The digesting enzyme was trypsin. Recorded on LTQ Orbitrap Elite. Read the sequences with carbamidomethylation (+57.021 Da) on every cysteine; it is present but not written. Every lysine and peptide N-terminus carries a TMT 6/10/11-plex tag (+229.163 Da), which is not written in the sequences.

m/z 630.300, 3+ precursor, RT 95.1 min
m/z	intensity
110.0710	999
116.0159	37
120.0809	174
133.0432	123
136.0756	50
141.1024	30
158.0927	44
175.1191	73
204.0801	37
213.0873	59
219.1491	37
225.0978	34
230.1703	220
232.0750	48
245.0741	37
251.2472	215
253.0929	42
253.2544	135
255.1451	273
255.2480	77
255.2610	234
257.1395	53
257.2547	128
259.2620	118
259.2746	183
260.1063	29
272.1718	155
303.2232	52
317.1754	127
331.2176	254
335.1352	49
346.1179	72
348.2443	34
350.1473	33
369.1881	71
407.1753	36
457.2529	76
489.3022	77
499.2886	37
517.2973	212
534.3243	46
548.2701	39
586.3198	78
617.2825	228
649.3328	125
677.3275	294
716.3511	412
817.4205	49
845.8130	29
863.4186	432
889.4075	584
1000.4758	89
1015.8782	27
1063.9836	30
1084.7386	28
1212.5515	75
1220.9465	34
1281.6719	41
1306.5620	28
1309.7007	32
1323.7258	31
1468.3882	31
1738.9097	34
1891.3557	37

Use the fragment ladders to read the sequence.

Precursor neutral mass is 1887.878 Da (m/z 630.300, charge state 3+).

y series, read from the C-terminus, beginning at water plus a proton (19.018):
y1 175.1191: +156.1013 = R
y2 272.1718: +97.0527 = P
y4 457.2529: +185.0811 = a gap consistent with A + N, or G + Q
y5 617.2825: +160.0296 = C(+57.02)
y6 716.3511: +99.0686 = V
y7 863.4186: +147.0675 = F
y8 1000.4758: +137.0572 = H
y10 1212.5515: +212.0757 = a gap consistent with D + P
How far from the last y ion to MH+? 676.33 = a stretch that the mass alone does not identify

For the b series, read from the N-terminus and start from a proton (1.007):
b1 331.2176: +330.2103 = T with the terminal +229.16
b2 517.2973: +186.0797 = W
b3 677.3275: +160.0302 = C(+57.02)
b5 889.4075: +212.0800 = a gap consistent with D + P

That gives TWC{212.0800}HFVC{185.0811}PR; these steps do not settle the rest.

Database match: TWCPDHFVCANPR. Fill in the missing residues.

Gap 212.0800 -> PD (212.080)
Gap 185.0811 -> AN (185.080)
Peptide mass: 1887.871 Da (calculated).

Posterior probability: 0.99
Fragment assignments: 175.1191 y1 | 272.1718 y2 | 457.2529 y4 | 617.2825 y5 | 716.3511 y6 | 863.4186 y7 | 1000.4758 y8 | 1212.5515 y10 | 331.2176 b1 | 517.2973 b2 | 677.3275 b3 | 889.4075 b5 | 158.0927 y1-NH3 | 255.1451 y2-NH3 | 369.1881 y3-NH3 | 499.2886 b2-H2O | 303.2232 a1 | 489.3022 a2 | 649.3328 a3 | 204.0801 internal CA-CO | 213.0873 internal PD | 225.0978 internal DH-CO | 232.0750 internal CA | 253.0929 internal DH | 260.1063 internal VC | 346.1179 internal CAN | 350.1473 internal PDH | 407.1753 internal FVC | 110.0710 H immonium | 120.0809 F immonium | 133.0432 C(cam) immonium | 230.1703 cleaved tag